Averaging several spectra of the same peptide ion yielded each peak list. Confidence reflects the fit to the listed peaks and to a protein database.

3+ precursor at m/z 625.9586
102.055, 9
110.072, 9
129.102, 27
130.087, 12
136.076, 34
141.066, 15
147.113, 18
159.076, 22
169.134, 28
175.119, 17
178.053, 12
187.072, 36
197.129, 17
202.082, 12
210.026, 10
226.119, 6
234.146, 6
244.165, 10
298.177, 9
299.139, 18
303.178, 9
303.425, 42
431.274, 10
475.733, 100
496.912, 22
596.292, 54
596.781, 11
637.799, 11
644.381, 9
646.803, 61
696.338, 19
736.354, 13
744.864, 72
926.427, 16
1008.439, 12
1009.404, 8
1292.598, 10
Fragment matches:
ion	m/z
y13 2+	744.86
y11 2+	646.80
b2	187.07
int(PV-CO)	169.13
a2	159.08
y12 2+	696.34
int(SNP)	299.14
int(PV)	197.13
y1	175.12
y13-NH3 2+	736.35
int(SN)	202.08
y11-H2O 2+	637.80
y11	1292.60
y3	431.27
imm(E)	102.06
int(PVT)	298.18
y5	644.38
y2	303.18
Suggested sequence: GESNPVTGNTC[Carbamidomethyl]DNVKQR
ID confidence: high, 99%
Modified residues: carbamidomethylation on C11; Formula: C73H122N26O30S; Calculated mass: 1874.8541 Da; Explained intensity: 47%; From protein: Outer membrane protein A (ompA, P0A910); Species: Escherichia coli

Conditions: Sample: Escherichia coli. Dissociation method: HCD.